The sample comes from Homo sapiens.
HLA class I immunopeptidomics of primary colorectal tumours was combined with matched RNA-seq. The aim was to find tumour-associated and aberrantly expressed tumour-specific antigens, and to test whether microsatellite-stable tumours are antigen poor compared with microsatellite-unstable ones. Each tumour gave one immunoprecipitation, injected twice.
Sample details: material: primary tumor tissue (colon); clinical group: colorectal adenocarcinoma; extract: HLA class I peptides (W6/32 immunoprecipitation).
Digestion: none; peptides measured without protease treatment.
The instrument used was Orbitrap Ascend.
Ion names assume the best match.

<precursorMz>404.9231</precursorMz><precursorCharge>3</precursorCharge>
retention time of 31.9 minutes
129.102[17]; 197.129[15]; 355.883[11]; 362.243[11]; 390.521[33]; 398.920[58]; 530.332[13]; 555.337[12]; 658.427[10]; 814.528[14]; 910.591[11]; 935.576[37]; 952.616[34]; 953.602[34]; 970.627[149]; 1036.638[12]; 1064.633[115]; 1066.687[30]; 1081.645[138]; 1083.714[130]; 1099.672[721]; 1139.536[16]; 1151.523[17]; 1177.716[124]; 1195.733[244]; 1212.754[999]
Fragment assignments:
530.33,y4
658.43,y5
814.53,y6
970.63,y7
1083.71,y8
555.34,b4
952.62,b7
953.60,y7-NH3
1066.69,y8-NH3
1064.63,b8-NH3
398.92,precursor-H2O+++
1212.75,precursor
What it could be:
1. EIRRKLREL (0.50)
2. ELRRKIREL (0.50)